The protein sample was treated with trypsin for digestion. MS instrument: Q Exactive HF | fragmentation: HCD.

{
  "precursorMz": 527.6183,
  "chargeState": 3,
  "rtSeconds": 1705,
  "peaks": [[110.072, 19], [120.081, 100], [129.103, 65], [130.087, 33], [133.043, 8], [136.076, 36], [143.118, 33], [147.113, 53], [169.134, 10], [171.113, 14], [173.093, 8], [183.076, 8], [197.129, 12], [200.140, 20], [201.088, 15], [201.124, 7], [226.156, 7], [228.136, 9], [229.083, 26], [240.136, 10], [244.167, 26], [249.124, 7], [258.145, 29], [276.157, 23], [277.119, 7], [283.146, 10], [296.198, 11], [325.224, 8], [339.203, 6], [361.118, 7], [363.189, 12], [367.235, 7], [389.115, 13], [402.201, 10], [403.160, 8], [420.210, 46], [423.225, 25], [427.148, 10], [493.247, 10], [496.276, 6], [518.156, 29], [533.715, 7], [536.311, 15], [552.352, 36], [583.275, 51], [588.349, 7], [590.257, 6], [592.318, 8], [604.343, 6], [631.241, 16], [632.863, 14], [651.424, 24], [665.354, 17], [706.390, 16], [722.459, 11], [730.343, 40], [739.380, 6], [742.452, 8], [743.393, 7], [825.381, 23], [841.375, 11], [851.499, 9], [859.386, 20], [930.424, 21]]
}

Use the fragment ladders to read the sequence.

Precursor record: m/z 527.6183 | charge 3+ | neutral mass 1579.833 Da.

The y ions, taken from the C-terminus, build up from water plus a proton (19.018):
y1 147.113: +128.095 = K
y2 276.157: +129.044 = E
y3 363.189: +87.032 = S
y4 420.210: +57.021 = G
y5 583.275: +163.065 = Y
y6 730.343: +147.068 = F
y7 859.386: +129.043 = E
y8 930.424: +71.038 = A
What remains between the final y ion and the whole peptide (MH+)? 650.42 = a gap of unknown composition

Start at 1.007 (a proton) and follow the b series from the N-terminus:
b2 228.136: +227.129 = a gap consistent with A + R, or L/I + N, or Q + V
b? 552.352: +324.216 = a gap of unknown composition
b? 651.424: +99.072 = V
b? 722.459: +71.035 = A
b? 851.499: +129.040 = E

So far the sequence reads [227.129 Da][324.216 Da]VAEFYGSEK, with masses in place of the unread parts.

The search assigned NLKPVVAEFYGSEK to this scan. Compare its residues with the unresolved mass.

227.129: NL, 227.127 by calculation
324.216: KPV, 324.216 by calculation
Its calculated mass is 1579.825 Da, and the precursor gives 1579.833.

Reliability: 99%
Peak annotations: 120.08: imm(F) | 129.10: y1-18 | 130.09: y1-17 | 136.08: imm(Y) | 143.12: internal VA-28 | 147.11: y1 | 169.13: internal PV-28 | 171.11: internal VA | 173.09: y3-18^2 | 183.08: internal AE-18 | 197.13: internal PV | 200.14: a2 | 201.09: internal AE | 226.16: internal KP | 228.14: b2 | 249.12: internal EF-28 | 258.15: y2-18 | 276.16: y2 | 277.12: internal EF | 296.20: internal PVV | 325.22: internal KPV | 339.20: b3-17 | 363.19: y3 | 367.24: internal PVVA | 402.20: y4-18 | 420.21: y4 | 496.28: internal PVVAE | 552.35: b5 | 583.28: y5 | 651.42: b6 | 722.46: b7 | 730.34: y6 | 841.38: y7-18 | 851.50: b8 | 859.39: y7 | 930.42: y8